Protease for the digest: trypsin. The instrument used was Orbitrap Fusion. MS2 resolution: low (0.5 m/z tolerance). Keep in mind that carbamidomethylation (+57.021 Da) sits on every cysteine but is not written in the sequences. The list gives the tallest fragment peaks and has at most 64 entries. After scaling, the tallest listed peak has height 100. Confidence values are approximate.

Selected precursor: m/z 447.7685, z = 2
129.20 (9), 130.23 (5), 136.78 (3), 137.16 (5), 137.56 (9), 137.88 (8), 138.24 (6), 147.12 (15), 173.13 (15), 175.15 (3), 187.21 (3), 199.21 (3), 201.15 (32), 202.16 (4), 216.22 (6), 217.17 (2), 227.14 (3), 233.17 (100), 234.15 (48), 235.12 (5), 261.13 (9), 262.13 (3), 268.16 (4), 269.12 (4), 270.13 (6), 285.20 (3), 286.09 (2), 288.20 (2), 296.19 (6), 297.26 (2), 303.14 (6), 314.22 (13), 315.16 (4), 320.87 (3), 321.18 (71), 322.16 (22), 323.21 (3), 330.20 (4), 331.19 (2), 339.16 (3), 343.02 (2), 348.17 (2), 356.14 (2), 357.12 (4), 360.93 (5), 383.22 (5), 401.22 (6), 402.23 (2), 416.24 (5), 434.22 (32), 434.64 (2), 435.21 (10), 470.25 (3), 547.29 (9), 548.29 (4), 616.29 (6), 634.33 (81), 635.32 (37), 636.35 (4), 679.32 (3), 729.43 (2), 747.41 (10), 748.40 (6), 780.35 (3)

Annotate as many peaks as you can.
147.12 -> y(1)+; 234.15 -> y(2)+; 321.18 -> y(3)+; 434.22 -> y(4)+; 547.29 -> y(5)+; 634.33 -> y(6)+; 747.41 -> y(7)+; 261.13 -> b(2)+; 348.17 -> b(3)+; 748.40 -> b(7)+; 129.20 -> y(1)-H2O+; 303.14 -> y(3)-H2O+; 416.24 -> y(4)-H2O+; 616.29 -> y(6)-H2O+; 729.43 -> y(7)-H2O+; 330.20 -> b(3)-H2O+; 233.17 -> a(2)+; 548.29 -> y(5)+ 13C; 635.32 -> y(6)+ 13C

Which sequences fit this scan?
- FISLISSK (99%)

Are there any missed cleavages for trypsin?
The peptide contains none.

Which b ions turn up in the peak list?
b2, b3 and b7.

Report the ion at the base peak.
For m/z 233.17, the assignment is a(2)+: the first 2 residues (FI), charge 1+, minus CO.